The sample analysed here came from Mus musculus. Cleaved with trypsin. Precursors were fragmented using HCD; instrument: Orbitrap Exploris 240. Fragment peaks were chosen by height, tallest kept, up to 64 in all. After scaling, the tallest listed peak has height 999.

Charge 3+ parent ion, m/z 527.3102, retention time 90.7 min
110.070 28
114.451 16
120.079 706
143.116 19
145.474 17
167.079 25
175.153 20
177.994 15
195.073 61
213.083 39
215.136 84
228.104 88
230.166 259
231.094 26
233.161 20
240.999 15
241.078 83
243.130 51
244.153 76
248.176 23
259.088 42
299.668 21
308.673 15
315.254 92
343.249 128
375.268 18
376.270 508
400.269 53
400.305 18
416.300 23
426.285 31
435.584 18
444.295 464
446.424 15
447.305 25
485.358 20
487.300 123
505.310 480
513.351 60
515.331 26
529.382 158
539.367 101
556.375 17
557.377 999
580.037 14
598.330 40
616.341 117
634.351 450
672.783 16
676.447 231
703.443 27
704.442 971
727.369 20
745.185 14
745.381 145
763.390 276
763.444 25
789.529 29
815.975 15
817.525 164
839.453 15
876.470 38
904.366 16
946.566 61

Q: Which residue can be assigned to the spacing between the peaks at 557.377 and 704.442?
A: Spacing 147.065 -> phenylalanine (F), residue mass 147.068.

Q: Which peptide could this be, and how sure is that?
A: (+229.16)-ITLFLEEEK(+229.16) (confidence 99%)

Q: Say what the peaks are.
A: 376.270 [y1], 505.310 [y2], 634.351 [y3], 763.390 [y4], 876.470 [y5], 343.249 [b1], 444.295 [b2], 557.377 [b3], 704.442 [b4], 817.525 [b5], 946.566 [b6], 487.300 [y2-H2O], 244.153 [y2-H2O²⁺], 616.341 [y3-H2O], 308.673 [y3-H2O²⁺], 745.381 [y4-H2O], 426.285 [b2-H2O], 539.367 [b3-H2O], 315.254 [a1], 416.300 [a2], 529.382 [a3], 676.447 [a4], 789.529 [a5], 215.136 [int(TL)], 231.094 [int(EE-CO)], 241.078 [int(EE-H2O)], 243.130 [int(LE)], 259.088 [int(EE)], 120.079 [F immonium], 230.166 [whole tag]